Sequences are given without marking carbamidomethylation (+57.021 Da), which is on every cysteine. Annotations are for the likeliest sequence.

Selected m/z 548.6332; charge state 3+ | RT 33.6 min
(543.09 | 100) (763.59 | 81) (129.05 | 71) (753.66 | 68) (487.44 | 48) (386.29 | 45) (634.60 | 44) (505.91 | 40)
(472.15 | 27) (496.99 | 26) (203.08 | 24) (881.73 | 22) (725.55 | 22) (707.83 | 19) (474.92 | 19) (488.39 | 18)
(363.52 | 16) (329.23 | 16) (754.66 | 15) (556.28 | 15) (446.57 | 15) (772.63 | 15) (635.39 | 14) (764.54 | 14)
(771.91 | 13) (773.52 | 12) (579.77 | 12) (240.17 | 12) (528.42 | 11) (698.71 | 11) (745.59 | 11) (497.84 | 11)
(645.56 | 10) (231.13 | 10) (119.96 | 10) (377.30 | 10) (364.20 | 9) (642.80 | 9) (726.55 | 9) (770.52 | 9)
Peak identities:
* 329.23 = y3 +PGR
* 386.29 = y4 +G
* 487.44 = y5 +T
* 634.60 = y6 +F
* 763.59 = y7 +E
* 446.57 = y8++ +K
* 707.83 = y13++
* 231.13 = b2 +TE
* 753.66 = b7
* 377.30 = b7++
* 881.73 = b8 +K
* 505.91 = b9++ +E
* 579.77 = b10++ +F
* 496.99 = b9-H2O++
* 543.09 = precursor-H2O+++
* 488.39 = y5 isotope
* 754.66 = b7 isotope
* 764.54 = y7 isotope
Peptide: TEGRVPLKEFTGPGR
How sure: 99%
Modified residues: none; Elemental formula: C72H118N22O22; Precursor error: -0.8 ppm; Explained intensity: 63%; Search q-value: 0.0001; Protein match: 30S ribosomal protein S1 (rpsA, A0A1S1P200); Stretches of unproven order: T1-E2, G3-L7, P13-R15

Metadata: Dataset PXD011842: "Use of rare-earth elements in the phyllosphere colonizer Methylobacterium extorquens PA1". This sample is of Methylorubrum extorquens PA1 origin. Sample conditions: strain: PA1; material: bacterial cells. Digestion was done with trypsin. Tandem mass spectra were obtained on Orbitrap Fusion by means of HCD fragmentation. Low-resolution MS/MS; allow 0.5 m/z on fragment masses.